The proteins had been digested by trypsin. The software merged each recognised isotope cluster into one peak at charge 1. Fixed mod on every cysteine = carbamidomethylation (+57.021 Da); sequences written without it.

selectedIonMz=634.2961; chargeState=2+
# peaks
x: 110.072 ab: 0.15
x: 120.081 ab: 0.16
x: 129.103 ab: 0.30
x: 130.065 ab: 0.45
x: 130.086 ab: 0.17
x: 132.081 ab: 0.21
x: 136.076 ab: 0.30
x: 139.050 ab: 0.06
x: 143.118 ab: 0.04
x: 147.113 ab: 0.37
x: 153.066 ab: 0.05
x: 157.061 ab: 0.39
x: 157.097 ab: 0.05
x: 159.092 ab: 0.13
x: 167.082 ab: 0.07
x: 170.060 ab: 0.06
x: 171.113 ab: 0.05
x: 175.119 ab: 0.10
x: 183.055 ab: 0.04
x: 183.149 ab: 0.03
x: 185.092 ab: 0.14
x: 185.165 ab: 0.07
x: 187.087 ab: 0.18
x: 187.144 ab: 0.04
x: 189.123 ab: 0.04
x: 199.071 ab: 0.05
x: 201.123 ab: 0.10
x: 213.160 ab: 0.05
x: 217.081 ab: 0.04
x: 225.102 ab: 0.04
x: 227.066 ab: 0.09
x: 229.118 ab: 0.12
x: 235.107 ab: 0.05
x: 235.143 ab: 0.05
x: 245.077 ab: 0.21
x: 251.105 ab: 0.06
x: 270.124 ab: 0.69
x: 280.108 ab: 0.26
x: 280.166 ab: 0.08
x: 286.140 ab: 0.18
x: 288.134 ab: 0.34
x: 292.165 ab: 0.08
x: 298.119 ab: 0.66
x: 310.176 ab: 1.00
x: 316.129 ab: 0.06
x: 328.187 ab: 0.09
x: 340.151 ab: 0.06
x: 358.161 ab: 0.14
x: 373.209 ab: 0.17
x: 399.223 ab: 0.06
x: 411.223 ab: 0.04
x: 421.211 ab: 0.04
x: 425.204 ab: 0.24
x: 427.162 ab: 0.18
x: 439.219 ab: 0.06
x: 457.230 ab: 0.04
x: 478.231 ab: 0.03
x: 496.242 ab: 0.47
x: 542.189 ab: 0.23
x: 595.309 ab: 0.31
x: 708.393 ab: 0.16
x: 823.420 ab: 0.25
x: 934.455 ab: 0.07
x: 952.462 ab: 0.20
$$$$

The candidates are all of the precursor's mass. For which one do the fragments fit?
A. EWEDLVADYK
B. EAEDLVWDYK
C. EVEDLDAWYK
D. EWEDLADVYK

A. The matched b and y ions number 9 for A, 4 for B, 4 for C and 7 for D.

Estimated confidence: almost certain, 99%
Peak assignments: 310.176 (y2+); 298.119 (b2-H2O+); 496.242 (y4+); 147.113 (y1+); 288.134 (a2+); 595.309 (y5+); 129.103 (y1-H2O+); 136.076 (imm. Y); 823.420 (y7+); 425.204 (y3+); 542.189 (b4-H2O+); 245.077 (int(ED)); 952.462 (y8+); 427.162 (b3-H2O+); 286.140 (int(VAD)); 130.086 (y1-NH3+); 708.393 (y6+); 358.161 (int(EDL)); 159.092 (imm. W); 229.118 (int(DL)); 201.123 (int(DL-CO)); 328.187 (int(DLV)); 227.066 (int(ED-H2O)); 292.165 (y2-H2O+); 185.165 (int(LV-CO)); 934.455 (y8-H2O+); 399.223 (int(DLVA)); 316.129 (b2+); 340.151 (int(EDL-H2O)); 213.160 (int(LV)); 171.113 (int(VA)); 217.081 (int(ED-CO)); 457.230 (int(EDLV)); 143.118 (int(VA-CO)); 478.231 (y4-H2O+)